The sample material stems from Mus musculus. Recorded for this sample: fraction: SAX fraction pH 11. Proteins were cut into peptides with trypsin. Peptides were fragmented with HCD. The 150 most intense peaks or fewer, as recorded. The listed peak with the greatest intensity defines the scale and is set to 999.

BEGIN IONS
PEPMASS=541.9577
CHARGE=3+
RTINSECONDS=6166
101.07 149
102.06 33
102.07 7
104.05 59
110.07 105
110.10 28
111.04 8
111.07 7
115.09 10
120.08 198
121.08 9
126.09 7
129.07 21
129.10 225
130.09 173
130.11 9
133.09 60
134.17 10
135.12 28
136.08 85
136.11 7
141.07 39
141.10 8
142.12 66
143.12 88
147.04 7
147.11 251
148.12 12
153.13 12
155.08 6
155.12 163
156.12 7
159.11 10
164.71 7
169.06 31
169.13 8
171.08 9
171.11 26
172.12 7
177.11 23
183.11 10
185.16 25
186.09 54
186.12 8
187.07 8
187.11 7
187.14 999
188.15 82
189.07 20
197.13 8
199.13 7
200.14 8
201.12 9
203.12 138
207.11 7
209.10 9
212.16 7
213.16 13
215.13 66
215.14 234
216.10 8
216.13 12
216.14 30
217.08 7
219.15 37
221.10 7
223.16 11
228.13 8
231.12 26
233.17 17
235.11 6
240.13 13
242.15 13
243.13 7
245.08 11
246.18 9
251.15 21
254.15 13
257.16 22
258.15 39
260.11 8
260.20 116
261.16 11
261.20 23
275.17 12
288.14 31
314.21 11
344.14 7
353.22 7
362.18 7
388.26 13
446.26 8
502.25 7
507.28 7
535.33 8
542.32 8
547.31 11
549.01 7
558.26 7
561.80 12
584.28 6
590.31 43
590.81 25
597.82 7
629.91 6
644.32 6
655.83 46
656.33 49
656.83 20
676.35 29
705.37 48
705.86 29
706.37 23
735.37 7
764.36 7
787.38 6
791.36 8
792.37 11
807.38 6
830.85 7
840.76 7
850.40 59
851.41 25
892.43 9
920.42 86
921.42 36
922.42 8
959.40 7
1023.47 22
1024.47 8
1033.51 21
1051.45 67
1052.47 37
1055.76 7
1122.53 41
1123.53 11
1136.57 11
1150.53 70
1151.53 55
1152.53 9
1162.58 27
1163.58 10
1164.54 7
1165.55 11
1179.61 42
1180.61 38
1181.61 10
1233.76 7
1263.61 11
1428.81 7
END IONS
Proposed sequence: TIVMGASFRNTGEIK, 99%
PTMs: none
Formula: C70H118N20O22S
Precursor mass error: +3.8 ppm
Explained intensity: 62%
Backbone bonds with an ion: 8 of 14
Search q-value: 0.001
Residues the ladder does not order: T1-I2, A6-N10, G12-E13
Explained peaks: [(101.07, "internal GA-CO"), (102.06, "imm. E"), (104.05, "imm. M"), (120.08, "imm. F"), (121.08, "imm. F+i"), (129.07, "internal GA"), (129.10, "y1-H2O"), (130.09, "y1-NH3"), (130.11, "y1-H2O+i"), (147.11, "y1"), (148.12, "y1+i"), (169.06, "internal GE-H2O"), (185.16, "internal IV-CO"), (187.07, "internal GE"), (187.14, "a2"), (188.15, "a2+i"), (189.07, "internal MG"), (197.13, "b2-H2O"), (203.12, "internal VM-CO"), (207.11, "internal SF-CO"), (213.16, "internal IV"), (215.14, "b2"), (216.10, "internal NT"), (216.14, "b2+i"), (231.12, "internal VM"), (235.11, "internal SF"), (243.13, "internal EI"), (260.11, "internal MGA"), (260.20, "y2"), (261.20, "y2+i"), (288.14, "internal VMG"), (314.21, "b3"), (446.26, "y4"), (547.31, "y5"), (561.80, "y10²⁺"), (590.31, "y11²⁺"), (590.81, "y11²⁺+i"), (644.32, "y6-NH3"), (655.83, "y12²⁺"), (656.33, "y12²⁺+i"), (656.83, "y12²⁺+2i"), (705.37, "y13²⁺"), (705.86, "y13²⁺+i"), (706.37, "y13²⁺+2i"), (1162.58, "y11-NH3"), (1163.58, "y11-NH3+i"), (1179.61, "y11"), (1180.61, "y11+i"), (1181.61, "y11+2i")]